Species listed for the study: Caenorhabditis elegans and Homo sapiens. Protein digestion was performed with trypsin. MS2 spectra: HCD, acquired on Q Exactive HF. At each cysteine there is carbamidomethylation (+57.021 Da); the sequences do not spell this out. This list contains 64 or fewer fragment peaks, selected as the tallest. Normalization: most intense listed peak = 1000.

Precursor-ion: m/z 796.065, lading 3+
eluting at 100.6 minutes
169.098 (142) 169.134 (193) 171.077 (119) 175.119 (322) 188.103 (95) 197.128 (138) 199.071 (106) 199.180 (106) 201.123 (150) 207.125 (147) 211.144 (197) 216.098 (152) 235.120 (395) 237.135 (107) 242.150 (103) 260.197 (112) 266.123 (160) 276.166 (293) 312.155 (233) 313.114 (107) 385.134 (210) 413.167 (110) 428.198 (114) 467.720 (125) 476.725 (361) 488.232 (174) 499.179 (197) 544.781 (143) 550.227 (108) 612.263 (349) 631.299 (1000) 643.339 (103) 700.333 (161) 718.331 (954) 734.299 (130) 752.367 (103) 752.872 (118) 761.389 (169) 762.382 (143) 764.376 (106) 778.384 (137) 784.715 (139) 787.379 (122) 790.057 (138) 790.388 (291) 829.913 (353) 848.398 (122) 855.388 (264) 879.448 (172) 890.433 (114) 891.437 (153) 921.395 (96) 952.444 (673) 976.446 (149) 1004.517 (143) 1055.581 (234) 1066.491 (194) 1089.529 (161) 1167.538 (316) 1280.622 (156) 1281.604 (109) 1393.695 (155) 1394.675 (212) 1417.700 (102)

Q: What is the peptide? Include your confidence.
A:
- QSDANLVHQLLTNPHSPAQCR 0.99

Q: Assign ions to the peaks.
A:
- 169.10: int(PA)
- 175.12: y_1
- 188.10: a_2
- 199.07: b_2-NH3
- 207.13: int(PH-CO)
- 216.10: b_2
- 235.12: int(PH)
- 237.14: int(VH)
- 242.15: int(QL)
- 266.12: int(HQ)
- 313.11: b_3-H2O
- 385.13: b_4-NH3
- 428.20: y_7++
- 467.72: y_8-H2O++
- 476.73: y_8++
- 488.23: b_9-H2O++
- 499.18: b_5-NH3
- 544.78: b_10-H2O++
- 612.26: b_6-NH3
- 631.30: y_5
- 718.33: y_6
- 752.87: y_13-NH3++
- 761.39: y_13++
- 790.06: precursor-H2O+++
- 790.39: precursor-NH3+++
- 829.91: y_14++
- 848.40: b_8-NH3
- 855.39: y_7
- 879.45: y_15++
- 952.44: y_8
- 976.45: b_9-NH3
- 1066.49: y_9
- 1089.53: b_10-NH3
- 1167.54: y_10
- 1280.62: y_11
- 1393.70: y_12
- 1417.70: b_13-NH3

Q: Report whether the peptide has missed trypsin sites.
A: It has none.